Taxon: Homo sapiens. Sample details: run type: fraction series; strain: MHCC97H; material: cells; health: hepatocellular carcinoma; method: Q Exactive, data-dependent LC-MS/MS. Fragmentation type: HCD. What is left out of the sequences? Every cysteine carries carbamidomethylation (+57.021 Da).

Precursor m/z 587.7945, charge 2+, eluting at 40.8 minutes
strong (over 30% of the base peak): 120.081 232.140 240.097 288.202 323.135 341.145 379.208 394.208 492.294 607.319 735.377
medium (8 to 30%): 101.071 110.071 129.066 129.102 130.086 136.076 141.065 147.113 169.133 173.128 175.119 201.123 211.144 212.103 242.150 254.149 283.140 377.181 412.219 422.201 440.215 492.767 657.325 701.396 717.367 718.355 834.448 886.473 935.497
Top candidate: (pyro)-QQTVQDLFGR
Certainty: 99%
Close rivals: nothing close
Calculated mass: 1173.5778 Da
Matched intensity: 65%
Bond coverage: 8 of 9
Protein: Stress-70 protein, mitochondrial (HSPA9, P38646)
Taxon: Homo sapiens
Measured neutral mass: 1173.574 Da
Order not shown by the fragments: Q1-Q2
Annotated peaks:
y1: 175.119
y2: 232.140
y3: 379.208
y4: 492.294
y5: 607.319
y6: 735.377
y7: 834.448
y8: 935.497
b2: 240.097
b3: 341.145
b4: 440.215
y6-H2O: 717.367
y6-NH3: 718.355
b3-H2O: 323.135
b4-H2O: 422.201
a2: 212.103
a4: 412.219
internal TV-CO: 173.128
internal TV: 201.123
imm Q: 101.071
imm F: 120.081